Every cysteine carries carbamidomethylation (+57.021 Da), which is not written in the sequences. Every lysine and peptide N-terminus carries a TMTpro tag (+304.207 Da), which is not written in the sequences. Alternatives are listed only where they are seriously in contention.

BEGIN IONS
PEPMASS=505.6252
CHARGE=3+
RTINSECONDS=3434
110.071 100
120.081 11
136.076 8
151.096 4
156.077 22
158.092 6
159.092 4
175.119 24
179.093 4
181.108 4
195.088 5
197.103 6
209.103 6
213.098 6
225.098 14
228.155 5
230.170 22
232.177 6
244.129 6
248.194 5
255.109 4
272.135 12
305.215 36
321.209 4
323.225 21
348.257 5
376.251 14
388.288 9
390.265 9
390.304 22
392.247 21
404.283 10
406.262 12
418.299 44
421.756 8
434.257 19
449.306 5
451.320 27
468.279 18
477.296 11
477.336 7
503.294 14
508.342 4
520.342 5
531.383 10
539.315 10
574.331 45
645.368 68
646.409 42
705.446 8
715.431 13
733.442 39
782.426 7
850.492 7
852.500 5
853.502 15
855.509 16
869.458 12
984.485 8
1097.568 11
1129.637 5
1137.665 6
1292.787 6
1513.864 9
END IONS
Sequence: ILDSHAATLNR
Confidence: 99%
Modified residues: only the fixed ones
Molecular formula: C59[13C]7H112N18[15N]2O20
Mass error: +0.0 ppm
Intensity explained: 59%
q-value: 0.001
Protein match: Acetyl-CoA carboxylase 1 (Acaca, Q5SWU9)
Species: Mus musculus
Precursor neutral mass: 1513.854 Da
Order not shown by the fragments: T8-N10
Fragment ions:
* 175.119 = y1
* 503.294 = y4
* 574.331 = y5
* 645.368 = y6
* 782.426 = y7
* 869.458 = y8
* 984.485 = y9
* 1097.568 = y10
* 418.299 = b1
* 531.383 = b2
* 646.409 = b3
* 733.442 = b4
* 158.092 = y1-NH3
* 272.135 = y2-NH3
* 715.431 = b4-H2O
* 390.304 = a1
* 705.446 = a4
* 181.108 = internal-HA-CO
* 197.103 = internal-SH-CO
* 209.103 = internal-HA
* 225.098 = internal-SH
* 244.129 = internal-AAT
* 110.071 = H immonium
* 305.215 = whole tag

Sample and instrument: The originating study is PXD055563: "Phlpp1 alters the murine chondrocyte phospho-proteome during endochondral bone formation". Sampled organism(s): Mus musculus. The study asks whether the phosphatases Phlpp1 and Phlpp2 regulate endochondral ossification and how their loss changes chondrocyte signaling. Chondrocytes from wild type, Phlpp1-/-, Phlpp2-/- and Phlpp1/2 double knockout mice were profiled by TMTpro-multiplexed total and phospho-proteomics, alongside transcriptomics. Conditions of this sample: material: chondrocytes; extract: total protein (unenriched); fraction: 07. The digest was prepared with trypsin. The spectra were recorded on Orbitrap Fusion Lumos.